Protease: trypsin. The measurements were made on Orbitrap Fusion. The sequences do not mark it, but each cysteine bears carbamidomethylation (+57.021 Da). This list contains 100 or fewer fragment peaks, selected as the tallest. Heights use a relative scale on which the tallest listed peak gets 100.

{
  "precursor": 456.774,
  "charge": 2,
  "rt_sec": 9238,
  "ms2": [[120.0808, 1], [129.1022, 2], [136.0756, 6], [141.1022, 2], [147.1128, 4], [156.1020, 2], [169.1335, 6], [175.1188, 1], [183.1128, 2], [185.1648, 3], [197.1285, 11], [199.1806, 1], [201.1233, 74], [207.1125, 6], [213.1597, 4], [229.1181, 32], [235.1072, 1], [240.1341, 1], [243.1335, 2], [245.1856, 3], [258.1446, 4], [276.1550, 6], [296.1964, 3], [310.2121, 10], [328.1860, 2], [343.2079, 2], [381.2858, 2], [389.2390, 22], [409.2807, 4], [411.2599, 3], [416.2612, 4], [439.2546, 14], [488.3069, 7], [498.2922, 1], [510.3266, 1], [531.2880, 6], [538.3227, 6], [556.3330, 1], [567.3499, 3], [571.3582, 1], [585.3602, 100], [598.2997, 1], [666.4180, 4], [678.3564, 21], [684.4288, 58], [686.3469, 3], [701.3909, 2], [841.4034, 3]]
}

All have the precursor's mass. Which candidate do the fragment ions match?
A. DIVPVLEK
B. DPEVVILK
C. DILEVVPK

Answer: A, DIVPVLEK.

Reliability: 99%
Annotation:
* 129.1022 = y1-H2O
* 147.1128 = y1
* 169.1335 = internal VP-CO
* 185.1648 = internal IV-CO
* 197.1285 = internal VP
* 201.1233 = a2
* 213.1597 = internal IV
* 229.1181 = b2
* 243.1335 = internal LE
* 258.1446 = y2-H2O
* 276.1550 = y2
* 296.1964 = internal VPV
* 310.2121 = internal IVP
* 328.1860 = b3
* 389.2390 = y3
* 409.2807 = internal IVPV
* 439.2546 = internal PVLE
* 488.3069 = y4
* 567.3499 = y5-H2O
* 585.3602 = y5
* 666.4180 = y6-H2O
* 684.4288 = y6